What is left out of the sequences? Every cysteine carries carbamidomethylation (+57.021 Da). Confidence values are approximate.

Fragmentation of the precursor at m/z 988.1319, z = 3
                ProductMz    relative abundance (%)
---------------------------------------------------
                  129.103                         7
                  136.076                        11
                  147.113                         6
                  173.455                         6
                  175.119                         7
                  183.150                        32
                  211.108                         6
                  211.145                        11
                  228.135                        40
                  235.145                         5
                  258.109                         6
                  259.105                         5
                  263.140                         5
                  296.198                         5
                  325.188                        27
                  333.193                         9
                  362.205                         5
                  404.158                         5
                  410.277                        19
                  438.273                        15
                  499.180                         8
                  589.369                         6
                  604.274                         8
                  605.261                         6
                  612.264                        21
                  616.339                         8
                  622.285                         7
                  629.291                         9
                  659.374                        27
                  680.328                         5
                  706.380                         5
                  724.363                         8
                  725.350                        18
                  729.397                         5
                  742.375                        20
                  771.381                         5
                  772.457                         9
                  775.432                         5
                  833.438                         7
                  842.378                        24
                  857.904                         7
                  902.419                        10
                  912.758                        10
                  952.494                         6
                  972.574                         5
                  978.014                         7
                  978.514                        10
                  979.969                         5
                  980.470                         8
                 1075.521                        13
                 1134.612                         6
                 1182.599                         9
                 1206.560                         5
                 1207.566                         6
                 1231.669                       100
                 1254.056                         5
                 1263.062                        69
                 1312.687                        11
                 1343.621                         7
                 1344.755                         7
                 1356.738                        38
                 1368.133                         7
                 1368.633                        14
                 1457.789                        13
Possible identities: {"LNPIPAEDEQNEDDTVSYVEDASGKVK": "highly likely, 90%"}
Modified residues: none
Calculated monoisotopic mass: 2961.3727 Da
Bonds covered: 7 of 26
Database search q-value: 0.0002
Precursor neutral mass: 2961.374 Da
Order not fixed by the main ion series: L1-N2, P5-V16, S17-V19, E20-D21, A22-V26
Marked peaks:
- y1, 147.113
- y6, 589.369
- y8, 833.438
- y11, 1182.599
- y23++, 1263.062
- y25++, 1368.133
- b2, 228.135
- b3, 325.188
- b4, 438.273
- y1-H2O, 129.103
- y23-H2O++, 1254.056
- b2-NH3, 211.108
- a4, 410.277
- imm. Y, 136.076
- y25++ M+1, 1368.633

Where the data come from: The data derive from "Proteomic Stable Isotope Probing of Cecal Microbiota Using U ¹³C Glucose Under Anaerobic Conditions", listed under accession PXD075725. The sample: organism: mouse cecal microbiota; treatment: 100% U-13C glucose labelling; medium: deoxygenated M9 medium with 0.3 g/L sodium thioglycolate; setting: anaerobic incubation. Digestion protease: trypsin. How were the spectra acquired? On Orbitrap Fusion Lumos, using HCD.